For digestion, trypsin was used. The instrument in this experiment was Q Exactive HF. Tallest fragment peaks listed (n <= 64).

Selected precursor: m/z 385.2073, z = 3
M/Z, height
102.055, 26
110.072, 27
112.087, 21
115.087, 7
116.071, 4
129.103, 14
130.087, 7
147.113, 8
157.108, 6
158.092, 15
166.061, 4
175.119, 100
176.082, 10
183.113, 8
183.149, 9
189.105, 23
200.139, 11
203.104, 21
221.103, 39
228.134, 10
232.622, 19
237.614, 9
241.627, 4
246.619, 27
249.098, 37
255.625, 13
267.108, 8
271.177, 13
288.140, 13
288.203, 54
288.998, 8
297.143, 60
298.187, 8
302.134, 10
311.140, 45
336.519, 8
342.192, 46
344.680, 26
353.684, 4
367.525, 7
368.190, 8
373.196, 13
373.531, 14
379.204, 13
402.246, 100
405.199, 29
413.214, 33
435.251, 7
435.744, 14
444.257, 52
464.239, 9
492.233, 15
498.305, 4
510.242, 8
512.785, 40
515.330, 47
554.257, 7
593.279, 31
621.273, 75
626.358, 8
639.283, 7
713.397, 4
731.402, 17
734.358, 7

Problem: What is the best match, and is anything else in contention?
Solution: EHRSELNLR
Confidence: 99%

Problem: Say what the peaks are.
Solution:
y1 175.119
y2 288.203
y3 402.246
y4 515.330
y6 731.402
y7(2+) 444.257
y8(2+) 512.785
y8(3+) 342.192
b2 267.108
b4 510.242
b4(2+) 255.625
b5 639.283
y1-H2O 157.108
y1-NH3 158.092
y2-NH3 271.177
y4-NH3 498.305
y5-H2O 626.358
y6-H2O 713.397
y7-H2O(2+) 435.251
y7-NH3(2+) 435.744
b2-H2O 249.098
b3-H2O 405.199
b3-H2O(2+) 203.104
b4-H2O 492.233
b4-H2O(2+) 246.619
b5-H2O 621.273
b5-H2O(2+) 311.140
b6-H2O 734.358
a1 102.055
precursor-H2O(3+) 379.204
internal-LN-CO 200.139
internal-LN 228.134
imm. H 110.072
imm. R-NH3 112.087